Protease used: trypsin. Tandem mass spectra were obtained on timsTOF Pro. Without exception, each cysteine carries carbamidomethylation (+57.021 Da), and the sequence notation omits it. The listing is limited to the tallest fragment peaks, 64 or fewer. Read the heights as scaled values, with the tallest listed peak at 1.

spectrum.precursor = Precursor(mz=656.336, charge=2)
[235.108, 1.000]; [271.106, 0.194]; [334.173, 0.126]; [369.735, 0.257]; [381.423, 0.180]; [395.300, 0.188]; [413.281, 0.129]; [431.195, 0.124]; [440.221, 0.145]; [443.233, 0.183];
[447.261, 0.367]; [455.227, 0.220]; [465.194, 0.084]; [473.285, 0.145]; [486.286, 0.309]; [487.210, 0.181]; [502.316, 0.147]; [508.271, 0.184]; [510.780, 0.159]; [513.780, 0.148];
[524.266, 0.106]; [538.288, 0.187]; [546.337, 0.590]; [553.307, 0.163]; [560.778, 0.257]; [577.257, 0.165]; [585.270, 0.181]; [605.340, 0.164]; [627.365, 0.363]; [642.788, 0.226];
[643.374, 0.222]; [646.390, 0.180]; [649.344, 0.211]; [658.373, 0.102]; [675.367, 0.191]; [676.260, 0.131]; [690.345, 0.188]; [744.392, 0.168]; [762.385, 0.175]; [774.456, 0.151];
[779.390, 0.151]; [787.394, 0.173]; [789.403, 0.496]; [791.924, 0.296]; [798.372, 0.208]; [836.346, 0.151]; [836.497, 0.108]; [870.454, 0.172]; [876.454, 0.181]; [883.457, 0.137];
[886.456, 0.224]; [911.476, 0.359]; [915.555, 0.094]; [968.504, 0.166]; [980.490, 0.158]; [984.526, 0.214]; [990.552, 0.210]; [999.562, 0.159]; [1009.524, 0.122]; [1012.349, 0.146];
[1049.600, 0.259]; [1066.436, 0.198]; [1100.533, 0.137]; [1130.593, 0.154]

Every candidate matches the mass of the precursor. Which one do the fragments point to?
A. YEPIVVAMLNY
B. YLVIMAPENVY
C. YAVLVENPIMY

C fits best. The counts of b and y ions that match are 1 for A, 1 for B and 9 for C.

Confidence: 99%
Identified fragments:
b2: 235.11
b3: 334.17
b4: 447.26
b5: 546.34
b6: 675.37
b7: 789.40
b8: 886.46
b9: 999.56
b10: 1130.59